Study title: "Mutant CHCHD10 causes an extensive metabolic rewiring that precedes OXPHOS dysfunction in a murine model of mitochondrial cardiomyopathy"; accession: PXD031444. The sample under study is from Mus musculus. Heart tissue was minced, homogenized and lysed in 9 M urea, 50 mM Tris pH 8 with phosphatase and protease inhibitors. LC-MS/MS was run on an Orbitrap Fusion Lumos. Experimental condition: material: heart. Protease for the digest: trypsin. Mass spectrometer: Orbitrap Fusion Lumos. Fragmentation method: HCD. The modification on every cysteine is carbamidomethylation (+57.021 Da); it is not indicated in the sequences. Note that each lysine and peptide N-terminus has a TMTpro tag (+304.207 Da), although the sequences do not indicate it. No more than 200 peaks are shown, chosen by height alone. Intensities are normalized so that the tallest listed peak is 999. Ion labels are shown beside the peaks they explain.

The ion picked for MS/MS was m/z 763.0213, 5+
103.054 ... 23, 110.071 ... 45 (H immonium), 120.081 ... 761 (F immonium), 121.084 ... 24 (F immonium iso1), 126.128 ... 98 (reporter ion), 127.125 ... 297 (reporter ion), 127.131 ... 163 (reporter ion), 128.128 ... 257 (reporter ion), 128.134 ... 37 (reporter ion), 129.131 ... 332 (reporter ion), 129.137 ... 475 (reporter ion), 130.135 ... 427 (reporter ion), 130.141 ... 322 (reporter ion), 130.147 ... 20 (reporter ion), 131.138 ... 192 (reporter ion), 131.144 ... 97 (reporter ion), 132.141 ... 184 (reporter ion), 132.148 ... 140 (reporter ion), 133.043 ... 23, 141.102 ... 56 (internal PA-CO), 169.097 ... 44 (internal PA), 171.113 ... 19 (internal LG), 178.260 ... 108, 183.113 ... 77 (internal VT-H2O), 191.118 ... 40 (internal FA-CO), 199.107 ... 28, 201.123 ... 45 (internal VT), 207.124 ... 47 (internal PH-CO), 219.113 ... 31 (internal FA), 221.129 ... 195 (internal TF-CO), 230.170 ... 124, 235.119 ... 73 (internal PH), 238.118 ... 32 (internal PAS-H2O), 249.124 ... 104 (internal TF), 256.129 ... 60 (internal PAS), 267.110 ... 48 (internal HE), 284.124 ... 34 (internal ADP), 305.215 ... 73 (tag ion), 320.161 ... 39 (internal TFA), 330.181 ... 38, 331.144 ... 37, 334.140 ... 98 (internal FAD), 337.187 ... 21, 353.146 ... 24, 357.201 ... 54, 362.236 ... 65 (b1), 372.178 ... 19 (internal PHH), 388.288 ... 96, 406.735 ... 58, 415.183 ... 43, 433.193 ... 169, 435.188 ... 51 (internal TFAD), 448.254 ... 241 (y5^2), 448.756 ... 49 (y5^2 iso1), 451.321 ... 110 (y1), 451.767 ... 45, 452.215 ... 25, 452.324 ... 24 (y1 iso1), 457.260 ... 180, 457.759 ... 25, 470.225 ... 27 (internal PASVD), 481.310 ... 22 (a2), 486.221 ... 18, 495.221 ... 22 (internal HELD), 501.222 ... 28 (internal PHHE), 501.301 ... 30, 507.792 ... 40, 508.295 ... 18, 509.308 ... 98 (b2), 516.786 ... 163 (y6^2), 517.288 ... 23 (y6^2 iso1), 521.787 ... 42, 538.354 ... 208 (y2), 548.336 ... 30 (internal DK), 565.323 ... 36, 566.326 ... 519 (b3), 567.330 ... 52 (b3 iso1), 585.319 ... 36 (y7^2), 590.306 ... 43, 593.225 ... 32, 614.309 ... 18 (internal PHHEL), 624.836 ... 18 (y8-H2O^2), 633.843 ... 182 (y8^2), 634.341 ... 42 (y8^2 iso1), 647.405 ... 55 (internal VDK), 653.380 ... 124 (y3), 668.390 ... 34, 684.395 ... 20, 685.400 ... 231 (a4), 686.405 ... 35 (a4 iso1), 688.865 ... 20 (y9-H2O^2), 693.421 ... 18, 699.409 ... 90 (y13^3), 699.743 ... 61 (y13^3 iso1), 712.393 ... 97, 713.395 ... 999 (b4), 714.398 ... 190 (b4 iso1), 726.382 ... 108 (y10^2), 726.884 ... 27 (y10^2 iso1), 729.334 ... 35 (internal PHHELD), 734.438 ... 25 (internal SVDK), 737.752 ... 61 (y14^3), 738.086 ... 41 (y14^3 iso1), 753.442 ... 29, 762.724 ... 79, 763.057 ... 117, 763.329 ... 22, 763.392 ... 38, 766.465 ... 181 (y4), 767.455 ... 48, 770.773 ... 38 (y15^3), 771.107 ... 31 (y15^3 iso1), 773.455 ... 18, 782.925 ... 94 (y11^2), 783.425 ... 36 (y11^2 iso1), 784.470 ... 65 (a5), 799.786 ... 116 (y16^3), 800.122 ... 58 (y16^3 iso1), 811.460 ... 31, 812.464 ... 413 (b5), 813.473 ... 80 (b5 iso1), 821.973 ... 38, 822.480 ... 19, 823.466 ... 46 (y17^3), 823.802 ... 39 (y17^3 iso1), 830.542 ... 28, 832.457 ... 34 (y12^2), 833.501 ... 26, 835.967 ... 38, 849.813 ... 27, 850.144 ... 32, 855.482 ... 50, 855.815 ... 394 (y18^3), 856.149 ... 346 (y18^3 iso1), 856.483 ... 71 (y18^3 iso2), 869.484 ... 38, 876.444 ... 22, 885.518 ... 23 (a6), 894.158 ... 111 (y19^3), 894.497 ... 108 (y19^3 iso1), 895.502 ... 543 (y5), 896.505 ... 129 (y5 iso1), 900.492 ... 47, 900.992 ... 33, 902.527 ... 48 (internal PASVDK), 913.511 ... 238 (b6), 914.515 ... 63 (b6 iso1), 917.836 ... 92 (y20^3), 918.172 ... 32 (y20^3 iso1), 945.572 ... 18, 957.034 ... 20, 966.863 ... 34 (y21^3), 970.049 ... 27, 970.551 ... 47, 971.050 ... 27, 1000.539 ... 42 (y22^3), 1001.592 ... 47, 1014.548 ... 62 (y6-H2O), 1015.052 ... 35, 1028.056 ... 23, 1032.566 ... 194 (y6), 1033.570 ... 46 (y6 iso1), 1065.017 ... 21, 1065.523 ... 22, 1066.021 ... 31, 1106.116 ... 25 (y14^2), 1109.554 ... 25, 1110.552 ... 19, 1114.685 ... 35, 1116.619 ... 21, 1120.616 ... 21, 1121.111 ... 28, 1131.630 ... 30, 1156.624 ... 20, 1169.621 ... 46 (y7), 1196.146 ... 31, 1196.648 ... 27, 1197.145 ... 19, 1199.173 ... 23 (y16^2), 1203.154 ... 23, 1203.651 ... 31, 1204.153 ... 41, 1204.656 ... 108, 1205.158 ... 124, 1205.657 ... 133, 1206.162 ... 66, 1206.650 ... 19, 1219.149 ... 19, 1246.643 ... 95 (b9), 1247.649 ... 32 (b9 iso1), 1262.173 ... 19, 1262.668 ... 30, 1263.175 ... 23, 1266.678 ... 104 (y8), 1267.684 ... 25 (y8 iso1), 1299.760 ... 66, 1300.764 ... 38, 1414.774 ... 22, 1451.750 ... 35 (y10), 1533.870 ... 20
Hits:
1. GFGFVTFADPASVDKVLGQPHHELDSK, very strong
Modifications: only the fixed ones | Error: +3.6 ppm | Explained intensity: 78% | Cleavages seen: 25 of 26 | Source protein: RNA-binding protein Musashi homolog 2 (Msi2, Q920Q6) | Position in protein: 63-89 | Observed mass: 3810.070 Da